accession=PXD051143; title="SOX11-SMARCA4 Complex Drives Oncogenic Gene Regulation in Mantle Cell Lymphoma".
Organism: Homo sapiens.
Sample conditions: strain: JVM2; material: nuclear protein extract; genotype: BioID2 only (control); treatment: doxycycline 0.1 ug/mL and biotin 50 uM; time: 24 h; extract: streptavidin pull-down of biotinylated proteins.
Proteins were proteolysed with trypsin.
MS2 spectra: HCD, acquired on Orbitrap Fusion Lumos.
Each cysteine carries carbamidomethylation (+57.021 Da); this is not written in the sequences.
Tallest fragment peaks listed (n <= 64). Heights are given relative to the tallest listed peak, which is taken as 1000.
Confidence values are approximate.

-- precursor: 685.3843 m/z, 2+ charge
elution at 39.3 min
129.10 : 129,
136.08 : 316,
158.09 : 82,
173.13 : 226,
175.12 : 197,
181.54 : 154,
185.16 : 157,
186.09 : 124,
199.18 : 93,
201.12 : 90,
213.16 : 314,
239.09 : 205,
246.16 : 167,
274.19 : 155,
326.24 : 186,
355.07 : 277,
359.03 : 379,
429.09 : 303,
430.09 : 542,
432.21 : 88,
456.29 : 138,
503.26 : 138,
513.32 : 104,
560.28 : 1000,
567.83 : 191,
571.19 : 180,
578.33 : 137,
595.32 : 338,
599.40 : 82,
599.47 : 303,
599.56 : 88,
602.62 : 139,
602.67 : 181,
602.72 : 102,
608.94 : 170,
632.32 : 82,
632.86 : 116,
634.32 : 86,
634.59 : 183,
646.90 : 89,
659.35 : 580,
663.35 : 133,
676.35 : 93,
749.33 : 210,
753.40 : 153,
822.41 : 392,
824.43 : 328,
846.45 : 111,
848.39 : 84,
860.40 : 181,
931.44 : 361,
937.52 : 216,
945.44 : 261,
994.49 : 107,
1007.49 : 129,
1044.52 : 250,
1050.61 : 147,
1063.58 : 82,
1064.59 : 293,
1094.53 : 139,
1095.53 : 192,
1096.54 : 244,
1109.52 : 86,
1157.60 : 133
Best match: LVILANNCP(+15.99)ALR (0.65); or another sequence or form (0.35)
Observed mass: 1368.754 Da
Fragment assignments: {"y8": 931.44, "b2": 213.16, "y9": 1044.52, "y1": 175.12, "b3": 326.24, "y7": 860.40, "a2": 185.16, "y10": 1157.60, "y1-NH3": 158.09, "y5": 632.32}